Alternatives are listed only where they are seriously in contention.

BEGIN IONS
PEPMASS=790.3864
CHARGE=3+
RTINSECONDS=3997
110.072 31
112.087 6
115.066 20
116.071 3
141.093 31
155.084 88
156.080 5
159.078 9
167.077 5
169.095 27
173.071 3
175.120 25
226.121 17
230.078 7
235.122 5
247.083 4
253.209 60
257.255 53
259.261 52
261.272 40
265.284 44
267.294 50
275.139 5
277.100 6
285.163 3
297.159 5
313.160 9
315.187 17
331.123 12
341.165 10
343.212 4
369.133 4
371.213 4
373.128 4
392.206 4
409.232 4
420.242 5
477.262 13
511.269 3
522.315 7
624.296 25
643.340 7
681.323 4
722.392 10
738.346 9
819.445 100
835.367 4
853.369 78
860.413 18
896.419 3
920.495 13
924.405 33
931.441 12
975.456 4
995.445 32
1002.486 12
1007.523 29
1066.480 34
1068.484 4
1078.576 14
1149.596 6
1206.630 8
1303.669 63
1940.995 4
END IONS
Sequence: [TMTpro]-DGM[Oxidation]GGDAAAPGAASTPAELPHR
Confidence in the match: confident, 99%
Other possibilities: nothing close
Modifications: a TMTpro tag on the N-terminus and oxidation on M3
Error: -1.2 ppm
Explained intensity: 52%
From protein: Lectin, mannose-binding, 1 (Lman1, A0A8C2LZ98)
Protein positions: 31-52
Observed mass: 2368.137 Da
Residues the ladder does not order: A17-E18, P20-H21
Annotation: 110.072 is imm(H), 112.087 is imm(R-NH3), 159.078 is int. AS, 175.120 is y1, 226.121 is int. APG, 230.078 is int. GGD, 392.206 is y3-NH3, 409.232 is y3, 420.242 is b1, 477.262 is b2, 522.315 is y4, 624.296 is b3, 643.340 is y13-H2O++, 681.323 is b4, 722.392 is y6, 738.346 is b5, 819.445 is y7, 835.367 is b6-H2O, 853.369 is b6, 860.413 is b7-CH4SO, 920.495 is y8, 924.405 is b7, 931.441 is b8-CH4SO, 975.456 is y21++, 995.445 is b8, 1002.486 is b9-CH4SO, 1007.523 is y9, 1066.480 is b9, 1078.576 is y10, 1149.596 is y11, 1206.630 is y12, 1303.669 is y13

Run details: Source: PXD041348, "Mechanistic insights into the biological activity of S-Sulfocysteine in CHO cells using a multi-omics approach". The analysed material came from Cricetulus griseus. Experimental condition: run type: fraction series; strain: CHO-K1 GS; material: cells; extract: tryptic peptides, high pH reversed-phase fraction; fraction: fraction 1. Proteins were subjected to digestion with trypsin. MS used: timsTOF Pro.